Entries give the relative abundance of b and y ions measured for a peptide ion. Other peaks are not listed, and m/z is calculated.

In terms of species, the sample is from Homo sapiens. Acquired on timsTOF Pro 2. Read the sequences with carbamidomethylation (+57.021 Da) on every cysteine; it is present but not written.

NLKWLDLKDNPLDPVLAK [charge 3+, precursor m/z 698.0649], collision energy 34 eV
> m/z = 218.15; relInt = 52; assignment = y2
> m/z = 331.23; relInt = 83; assignment = y3
> m/z = 356.23; relInt = 11; assignment = b3
> m/z = 426.76; relInt = 31; assignment = y8^2
> m/z = 506.30; relInt = 40; assignment = b8^2
> m/z = 527.36; relInt = 72; assignment = y5
> m/z = 542.31; relInt = 74; assignment = b4
> m/z = 563.82; relInt = 29; assignment = b9^2
> m/z = 605.35; relInt = 55; assignment = y11^2
> m/z = 620.84; relInt = 28; assignment = b10^2
> m/z = 642.38; relInt = 57; assignment = y6
> m/z = 655.39; relInt = 72; assignment = b5
> m/z = 661.89; relInt = 61; assignment = y12^2
> m/z = 669.36; relInt = 12; assignment = b11^2
> m/z = 719.40; relInt = 86; assignment = y13^2
> m/z = 755.47; relInt = 24; assignment = y7
> m/z = 770.42; relInt = 22; assignment = b6
> m/z = 775.94; relInt = 54; assignment = y14^2
> m/z = 783.42; relInt = 100; assignment = b13^2
> m/z = 852.52; relInt = 41; assignment = y8
> m/z = 868.98; relInt = 45; assignment = y15^2
> m/z = 881.48; relInt = 23; assignment = b15^2
> m/z = 883.50; relInt = 59; assignment = b7
> m/z = 938.02; relInt = 42; assignment = b16^2
> m/z = 1081.59; relInt = 46; assignment = y10
> m/z = 1209.68; relInt = 16; assignment = y11
> m/z = 1565.83; relInt = 34; assignment = b13

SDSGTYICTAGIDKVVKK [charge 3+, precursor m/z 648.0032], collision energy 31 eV
> m/z = 203.07; relInt = 28; assignment = b2
> m/z = 275.21; relInt = 40; assignment = y2
> m/z = 290.10; relInt = 13; assignment = b3
> m/z = 347.12; relInt = 12; assignment = b4
> m/z = 358.74; relInt = 6; assignment = y6^2
> m/z = 374.28; relInt = 22; assignment = y3
> m/z = 448.17; relInt = 6; assignment = b5
> m/z = 473.34; relInt = 14; assignment = y4
> m/z = 479.31; relInt = 32; assignment = y9^2
> m/z = 529.83; relInt = 39; assignment = y10^2
> m/z = 601.44; relInt = 32; assignment = y5
> m/z = 609.85; relInt = 100; assignment = y11^2
> m/z = 611.23; relInt = 43; assignment = b6
> m/z = 666.39; relInt = 37; assignment = y12^2
> m/z = 716.47; relInt = 28; assignment = y6
> m/z = 724.31; relInt = 22; assignment = b7
> m/z = 747.92; relInt = 21; assignment = y13^2
> m/z = 798.44; relInt = 6; assignment = y14^2
> m/z = 826.96; relInt = 57; assignment = y15^2
> m/z = 829.55; relInt = 6; assignment = y7
> m/z = 870.47; relInt = 26; assignment = y16^2
> m/z = 884.35; relInt = 6; assignment = b8
> m/z = 886.57; relInt = 28; assignment = y8
> m/z = 927.99; relInt = 14; assignment = y17^2
> m/z = 957.61; relInt = 27; assignment = y9
> m/z = 1058.66; relInt = 36; assignment = y10
> m/z = 1218.69; relInt = 24; assignment = y11
> m/z = 1331.77; relInt = 24; assignment = y12

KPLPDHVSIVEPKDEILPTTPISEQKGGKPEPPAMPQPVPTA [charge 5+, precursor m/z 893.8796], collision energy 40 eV
> m/z = 226.15; relInt = 13; assignment = b2
> m/z = 288.16; relInt = 100; assignment = y3
> m/z = 339.24; relInt = 90; assignment = b3
> m/z = 344.69; relInt = 62; assignment = b6^2
> m/z = 484.28; relInt = 15; assignment = y5
> m/z = 551.32; relInt = 34; assignment = b5
> m/z = 608.34; relInt = 26; assignment = b11^2
> m/z = 612.34; relInt = 28; assignment = y6
> m/z = 778.43; relInt = 28; assignment = b14^2
> m/z = 899.49; relInt = 45; assignment = b16^2
> m/z = 911.47; relInt = 70; assignment = y9
> m/z = 956.03; relInt = 27; assignment = b17^2
> m/z = 987.56; relInt = 12; assignment = b9
> m/z = 1055.08; relInt = 51; assignment = b19^2
> m/z = 1086.63; relInt = 62; assignment = b10
> m/z = 1105.61; relInt = 63; assignment = b20^2
> m/z = 1210.68; relInt = 28; assignment = b22^2
> m/z = 1215.67; relInt = 52; assignment = b11
> m/z = 1234.61; relInt = 26; assignment = y12
> m/z = 1318.71; relInt = 16; assignment = b24^2
> m/z = 1382.74; relInt = 34; assignment = b25^2

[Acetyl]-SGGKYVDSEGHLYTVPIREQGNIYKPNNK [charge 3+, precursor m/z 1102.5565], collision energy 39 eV
> m/z = 261.16; relInt = 83; assignment = y2
> m/z = 372.19; relInt = 40; assignment = b4
> m/z = 472.25; relInt = 100; assignment = y4
> m/z = 535.25; relInt = 21; assignment = b5
> m/z = 749.35; relInt = 21; assignment = b7
> m/z = 763.41; relInt = 23; assignment = y6
> m/z = 1272.13; relInt = 66; assignment = b23^2
> m/z = 1336.68; relInt = 72; assignment = y23^2
> m/z = 1417.71; relInt = 21; assignment = b25^2
> m/z = 1536.70; relInt = 47; assignment = b14